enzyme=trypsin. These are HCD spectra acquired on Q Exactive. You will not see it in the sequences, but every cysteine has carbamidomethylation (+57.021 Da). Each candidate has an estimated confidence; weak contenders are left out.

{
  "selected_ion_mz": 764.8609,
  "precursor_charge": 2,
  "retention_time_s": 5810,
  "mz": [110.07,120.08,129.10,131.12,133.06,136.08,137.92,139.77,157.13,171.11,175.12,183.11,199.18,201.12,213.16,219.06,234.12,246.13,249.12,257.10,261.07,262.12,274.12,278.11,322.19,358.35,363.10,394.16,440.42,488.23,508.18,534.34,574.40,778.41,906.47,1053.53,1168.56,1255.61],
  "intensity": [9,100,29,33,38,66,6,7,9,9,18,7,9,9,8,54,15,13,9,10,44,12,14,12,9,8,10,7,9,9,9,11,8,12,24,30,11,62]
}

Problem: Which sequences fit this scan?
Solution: LCSDFQEDIVFR
Est. probability: 0.99

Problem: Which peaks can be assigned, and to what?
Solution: 120.08: immonium F | 175.12: y(1) | 213.16: int(IV) | 246.13: a(2) | 274.12: b(2) | 322.19: y(2) | 363.10: int(CSD) | 534.34: y(4) | 778.41: y(6) | 906.47: y(7) | 1053.53: y(8) | 1168.56: y(9) | 1255.61: y(10)

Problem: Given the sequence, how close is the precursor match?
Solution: We calculate m/z 764.8587, so the error is +2.9 ppm.

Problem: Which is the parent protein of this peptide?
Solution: Mitofusin-1 (Mfn1, Q811U4), residues 512 to 523.

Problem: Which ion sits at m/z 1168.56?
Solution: The annotation at m/z 1168.56 is y(9), which stands for the last 9 residues (DFQEDIVFR), charge 1+.